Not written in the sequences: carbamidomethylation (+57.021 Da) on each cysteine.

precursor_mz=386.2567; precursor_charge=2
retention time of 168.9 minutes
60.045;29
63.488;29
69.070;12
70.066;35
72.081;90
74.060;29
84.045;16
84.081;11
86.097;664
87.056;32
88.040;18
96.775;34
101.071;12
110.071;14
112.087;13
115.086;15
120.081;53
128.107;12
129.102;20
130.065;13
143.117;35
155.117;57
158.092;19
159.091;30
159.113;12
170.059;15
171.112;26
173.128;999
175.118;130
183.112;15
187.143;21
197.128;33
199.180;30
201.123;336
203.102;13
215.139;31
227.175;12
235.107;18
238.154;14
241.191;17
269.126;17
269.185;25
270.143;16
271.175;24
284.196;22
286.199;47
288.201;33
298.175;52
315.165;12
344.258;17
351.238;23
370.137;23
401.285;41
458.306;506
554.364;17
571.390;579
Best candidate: SLIGLLR (85%)
Mods: none
Molecular formula: C35H66N10O9
Matched intensity: 80%
Bonds covered: 5 of 6
Observed mass: 770.499 Da
Order taken from the database: S1-L2
Peak identities:
- a(2), 173.128
- immonium L/I, 86.097
- y(5), 571.390
- y(4), 458.306
- b(2), 201.123
- y(1), 175.118
- y(5)++, 286.199
- y(3), 401.285
- internal IG-CO, 143.117
- y(2), 288.201
- internal LI-CO, 199.180
- a(1), 60.045
- internal IG, 171.112
- y(2)-NH3, 271.175
- internal LIG, 284.196
- y(1)-NH3, 158.092
- y(5)-NH3, 554.364
- b(2)-H2O, 183.112
- immonium R-NH3, 112.087
- internal LI, 227.175

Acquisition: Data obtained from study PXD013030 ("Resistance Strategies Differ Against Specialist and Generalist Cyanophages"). Conditions of this sample: organism: Synechococcus; treatment: cyanophage infection. The proteins had been digested by trypsin. Instrument = Q Exactive; fragmentation = HCD.